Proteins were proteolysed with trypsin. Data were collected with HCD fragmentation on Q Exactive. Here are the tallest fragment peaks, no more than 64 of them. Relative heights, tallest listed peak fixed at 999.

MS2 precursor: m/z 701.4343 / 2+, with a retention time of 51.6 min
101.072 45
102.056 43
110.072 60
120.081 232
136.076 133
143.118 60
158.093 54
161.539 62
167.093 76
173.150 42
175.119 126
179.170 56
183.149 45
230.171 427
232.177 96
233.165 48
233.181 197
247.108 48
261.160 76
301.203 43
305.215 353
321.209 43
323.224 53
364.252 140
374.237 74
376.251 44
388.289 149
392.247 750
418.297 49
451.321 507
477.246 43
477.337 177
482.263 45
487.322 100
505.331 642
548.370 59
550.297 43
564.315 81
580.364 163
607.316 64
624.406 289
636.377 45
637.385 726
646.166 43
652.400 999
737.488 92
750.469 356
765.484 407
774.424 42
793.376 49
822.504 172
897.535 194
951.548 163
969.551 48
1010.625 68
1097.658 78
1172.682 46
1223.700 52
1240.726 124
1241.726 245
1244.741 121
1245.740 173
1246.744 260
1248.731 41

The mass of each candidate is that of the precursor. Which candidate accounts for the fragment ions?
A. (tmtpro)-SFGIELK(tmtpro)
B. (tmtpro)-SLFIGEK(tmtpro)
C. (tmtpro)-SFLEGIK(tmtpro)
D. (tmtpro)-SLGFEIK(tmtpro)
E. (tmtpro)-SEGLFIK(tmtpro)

Result: B, (tmtpro)-SLFIGEK(tmtpro). b and y ions with a match: 4 for A, 12 for B, 6 for C, 6 for D and 4 for E.

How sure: secure
Fragment annotation: 102.056 (imm E), 120.081 (imm F), 233.165 (internal LF-CO), 261.160 (internal LF), 305.215 (intact tag), 364.252 (a1), 392.247 (b1), 451.321 (y1), 477.337 (a2), 487.322 (b2-H2O), 505.331 (b2), 580.364 (y2), 624.406 (a3), 637.385 (y3), 652.400 (b3), 737.488 (a4), 750.469 (y4), 765.484 (b4), 822.504 (b5), 897.535 (y5), 951.548 (b6), 1010.625 (y6)